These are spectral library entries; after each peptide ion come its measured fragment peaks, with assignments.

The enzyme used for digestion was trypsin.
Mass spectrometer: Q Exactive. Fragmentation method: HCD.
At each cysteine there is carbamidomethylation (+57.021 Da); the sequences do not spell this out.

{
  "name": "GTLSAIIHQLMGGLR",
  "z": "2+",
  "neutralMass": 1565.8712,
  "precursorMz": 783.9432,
  "peak_mz": [110.071, 120.081, 129.102, 136.076, 147.112, 159.076, 159.091, 175.119, 183.112, 183.149, 197.128, 201.123, 215.139, 217.136, 235.143, 243.134, 244.165, 247.111, 254.150, 263.139, 272.161, 282.181, 299.135, 342.202, 394.210, 402.245, 412.219, 430.225, 447.236, 456.246, 525.305, 533.290, 646.369, 774.429, 857.409, 911.485, 1024.571, 1137.660, 1208.694, 1295.710],
  "h": [505, 778, 289, 999, 185, 225, 345, 456, 175, 161, 259, 237, 335, 169, 484, 831, 360, 995, 506, 639, 224, 195, 206, 413, 320, 216, 446, 188, 159, 355, 272, 216, 380, 638, 219, 972, 819, 318, 166, 177],
  "ion": ["immonium H", "", "", "", "", "b2", "", "y1", "internal-LS-H2O", "", "internal-TL-H2O", "internal-LS", "internal-TL", "", "", "", "a3", "", "b3-H2O", "", "b3", "", "", "", "", "y4", "b5-H2O", "b5", "", "y8(2+)", "b6-H2O", "y5", "y6", "y7", "", "y8", "y9", "y10", "y11", "y12"]
}
Certainty: 99%

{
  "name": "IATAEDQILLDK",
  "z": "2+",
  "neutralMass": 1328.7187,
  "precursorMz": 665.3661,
  "peak_mz": [100.075, 101.070, 129.101, 130.086, 145.096, 147.112, 155.080, 157.132, 173.090, 185.127, 201.086, 203.116, 226.117, 231.112, 242.148, 244.091, 259.106, 262.138, 268.164, 286.174, 311.205, 339.199, 355.120, 357.174, 373.131, 375.222, 417.158, 444.166, 446.247, 486.215, 488.305, 557.252, 599.298, 601.389, 711.324, 844.471, 973.514, 1044.542, 1053.512, 1145.585],
  "h": [89, 155, 248, 145, 688, 396, 186, 999, 628, 951, 171, 180, 141, 144, 126, 249, 187, 563, 221, 207, 88, 104, 237, 220, 193, 480, 89, 99, 98, 108, 520, 108, 95, 153, 109, 293, 269, 155, 109, 122],
  "ion": ["", "immonium Q", "y1-H2O", "y1-NH3", "internal-AT-CO", "y1", "internal-AT-H2O", "a2", "internal-AT", "b2", "internal-AE", "", "", "", "internal-QI", "internal-DQ", "", "y2", "b3-H2O", "b3", "", "b4-H2O", "internal-EDQ-H2O", "internal-DQI", "internal-EDQ", "y3", "internal-TAED", "internal-AEDQ", "", "internal-EDQI", "y4", "", "", "y5", "b7-H2O", "y7", "y8", "y9", "", "y10"]
}
Certainty: 99%

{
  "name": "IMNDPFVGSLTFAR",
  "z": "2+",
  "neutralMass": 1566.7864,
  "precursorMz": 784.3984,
  "peak_mz": [110.071, 120.081, 129.102, 136.076, 147.113, 157.134, 159.092, 169.133, 172.072, 175.119, 181.097, 185.129, 188.071, 197.129, 201.123, 205.097, 217.136, 230.077, 233.166, 245.130, 246.091, 249.160, 297.155, 298.214, 344.197, 361.116, 368.156, 396.188, 444.294, 446.119, 474.201, 588.371, 694.379, 744.461, 751.409, 850.476, 857.547, 997.541, 1094.600, 1110.647],
  "h": [188, 261, 112, 999, 95, 72, 171, 551, 200, 164, 73, 230, 389, 77, 89, 258, 765, 97, 89, 419, 100, 200, 74, 82, 80, 129, 142, 74, 371, 89, 72, 82, 75, 143, 643, 239, 119, 143, 682, 84],
  "ion": ["", "immonium F", "", "", "", "", "", "", "", "y1", "", "", "", "", "", "", "a2", "", "", "b2", "", "", "", "", "internal-PFV", "internal-MND", "", "", "", "", "b4", "", "y6", "", "y7", "y8", "", "y9", "y10", ""]
}
Certainty: 99%